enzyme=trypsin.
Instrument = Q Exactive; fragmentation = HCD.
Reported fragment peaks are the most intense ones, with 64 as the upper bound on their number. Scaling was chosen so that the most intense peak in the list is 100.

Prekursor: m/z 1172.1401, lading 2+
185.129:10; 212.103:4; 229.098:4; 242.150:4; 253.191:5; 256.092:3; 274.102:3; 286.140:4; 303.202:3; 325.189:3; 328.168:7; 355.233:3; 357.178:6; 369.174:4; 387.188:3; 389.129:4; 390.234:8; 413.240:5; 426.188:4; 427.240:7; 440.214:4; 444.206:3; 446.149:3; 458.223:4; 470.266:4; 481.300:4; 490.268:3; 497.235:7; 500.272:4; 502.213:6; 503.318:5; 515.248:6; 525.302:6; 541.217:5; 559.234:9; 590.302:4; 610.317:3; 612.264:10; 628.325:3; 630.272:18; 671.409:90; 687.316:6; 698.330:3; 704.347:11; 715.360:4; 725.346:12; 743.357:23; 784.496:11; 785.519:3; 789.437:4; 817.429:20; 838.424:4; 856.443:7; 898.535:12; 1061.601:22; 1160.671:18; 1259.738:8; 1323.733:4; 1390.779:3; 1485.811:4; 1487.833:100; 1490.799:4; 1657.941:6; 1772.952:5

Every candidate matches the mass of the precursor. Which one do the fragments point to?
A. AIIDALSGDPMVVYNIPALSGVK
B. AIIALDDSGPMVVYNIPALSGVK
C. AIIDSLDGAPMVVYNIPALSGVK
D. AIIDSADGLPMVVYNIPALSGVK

Answer: D

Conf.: 99%
Peak identities: 185.129: b2, 256.092: DSA-H2O internal, 274.102: DSA internal, 286.140: DGL internal, 303.202: y3, 325.189: NIP internal, 328.168: PMV internal, 357.178: ADGL internal, 387.188: IDSA internal, 389.129: DSAD internal, 390.234: y4, 413.240: b4, 427.240: PMVV internal, 490.268: VYNI internal, 500.272: b5, 503.318: y5, 525.302: PALSGV internal, 590.302: PMVVY internal, 671.409: y7, 704.347: PMVVYN internal, 715.360: a8, 725.346: b8-H2O, 743.357: b8, 784.496: y8, 838.424: b9-H2O, 856.443: b9, 898.535: y9, 1061.601: y10, 1160.671: y11, 1259.738: y12, 1390.779: y13, 1487.833: y14, 1657.941: y16, 1772.952: y17